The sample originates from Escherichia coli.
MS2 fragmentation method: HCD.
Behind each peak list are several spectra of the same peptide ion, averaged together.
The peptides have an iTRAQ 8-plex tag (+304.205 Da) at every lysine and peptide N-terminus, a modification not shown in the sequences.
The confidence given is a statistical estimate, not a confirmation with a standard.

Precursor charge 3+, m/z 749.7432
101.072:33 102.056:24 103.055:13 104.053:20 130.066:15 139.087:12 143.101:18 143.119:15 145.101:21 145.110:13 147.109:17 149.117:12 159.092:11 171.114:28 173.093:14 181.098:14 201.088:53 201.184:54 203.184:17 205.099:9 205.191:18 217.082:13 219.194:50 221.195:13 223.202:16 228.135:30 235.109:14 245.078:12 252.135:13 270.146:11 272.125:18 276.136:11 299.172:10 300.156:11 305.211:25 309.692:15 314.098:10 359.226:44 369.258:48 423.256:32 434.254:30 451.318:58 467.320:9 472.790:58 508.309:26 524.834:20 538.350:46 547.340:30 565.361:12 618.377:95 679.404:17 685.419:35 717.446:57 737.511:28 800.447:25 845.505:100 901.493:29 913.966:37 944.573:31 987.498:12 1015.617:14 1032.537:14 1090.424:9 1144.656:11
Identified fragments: 451.32 y1 +K, 538.35 y2 +S, 685.42 y3 +F, 800.45 y4 +D, 901.49 y5 +T, 1032.54 y6 +M, 434.25 b1 +E, 547.34 b2 +L, 618.38 b3 +A, 717.45 b4 +V, 845.51 b5 +Q, 944.57 b6 +V, 1015.62 b7 +A, 1144.66 b8 +E, 272.13 internal AEA, 299.17 internal AVQ, 300.16 internal VAE, 101.07 immonium Q, 102.06 immonium E, 104.05 immonium M, 305.21 whole tag
ID: ELAVQVAEAMTDFSK
Confidence: firm, 99%
Chemical formula: C85[13C]14H163N23[15N]2O31S
Intensity explained: 44%
Backbone bonds with an ion: 14 of 14
Species: Escherichia coli
Order taken from the database: none